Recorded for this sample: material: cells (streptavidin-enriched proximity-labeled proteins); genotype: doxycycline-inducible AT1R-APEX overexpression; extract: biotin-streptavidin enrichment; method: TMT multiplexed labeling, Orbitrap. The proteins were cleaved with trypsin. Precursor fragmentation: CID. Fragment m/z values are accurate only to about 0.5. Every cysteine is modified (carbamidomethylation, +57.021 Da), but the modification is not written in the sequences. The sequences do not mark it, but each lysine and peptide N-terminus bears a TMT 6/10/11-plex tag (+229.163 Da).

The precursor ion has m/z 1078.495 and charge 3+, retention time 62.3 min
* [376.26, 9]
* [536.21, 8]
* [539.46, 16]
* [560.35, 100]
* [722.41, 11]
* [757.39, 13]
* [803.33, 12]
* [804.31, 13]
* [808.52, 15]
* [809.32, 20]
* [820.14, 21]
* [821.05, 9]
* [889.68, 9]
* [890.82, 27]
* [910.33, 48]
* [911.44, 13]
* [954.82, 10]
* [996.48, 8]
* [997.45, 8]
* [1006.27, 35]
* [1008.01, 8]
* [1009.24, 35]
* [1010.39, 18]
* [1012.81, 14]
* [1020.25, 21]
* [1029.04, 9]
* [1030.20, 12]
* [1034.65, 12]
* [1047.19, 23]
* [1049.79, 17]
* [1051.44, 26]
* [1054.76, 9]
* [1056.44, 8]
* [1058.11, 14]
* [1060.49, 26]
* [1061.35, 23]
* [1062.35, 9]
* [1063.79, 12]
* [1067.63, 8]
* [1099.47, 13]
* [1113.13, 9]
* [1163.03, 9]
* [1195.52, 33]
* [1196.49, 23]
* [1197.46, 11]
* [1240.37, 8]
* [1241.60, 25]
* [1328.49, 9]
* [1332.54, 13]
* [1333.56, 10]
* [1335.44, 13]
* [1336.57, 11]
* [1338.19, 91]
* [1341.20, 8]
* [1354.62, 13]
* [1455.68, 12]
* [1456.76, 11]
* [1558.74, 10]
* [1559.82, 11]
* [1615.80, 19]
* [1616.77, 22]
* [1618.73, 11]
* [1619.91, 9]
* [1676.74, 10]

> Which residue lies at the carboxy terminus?
The residue is arginine (R).

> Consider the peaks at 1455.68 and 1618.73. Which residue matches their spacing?
The gap is 163.05, which matches tyrosine (Y), residue mass 163.06.

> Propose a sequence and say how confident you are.
1. ASGDPYWAYSGAYGPEHWVTSSVSCGGR (prob. 99%)

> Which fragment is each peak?
536.21 = y5, 722.41 = y7, 809.32 = y8, 910.33 = y9, 1009.24 = y10, 1195.52 = y11, 1332.54 = y12, 1558.74 = y14, 1615.80 = y15, 808.52 = y15++, 997.45 = y19++, 560.35 = b4, 1006.27 = b7, 1240.37 = b9, 1455.68 = b12, 1618.73 = b13, 1020.25 = b17++, 1113.13 = b18++, 1163.03 = b19++, 539.46 = y15+++ or b8++, 911.44 = y9 isotope, 1010.39 = y10 isotope, 1196.49 = y11 isotope, 1333.56 = y12 isotope, 1456.76 = b12 isotope, 1559.82 = y14 isotope, 1616.77 = y15 isotope, 1619.91 = b13 isotope

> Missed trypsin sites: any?
Missed cleavages: none.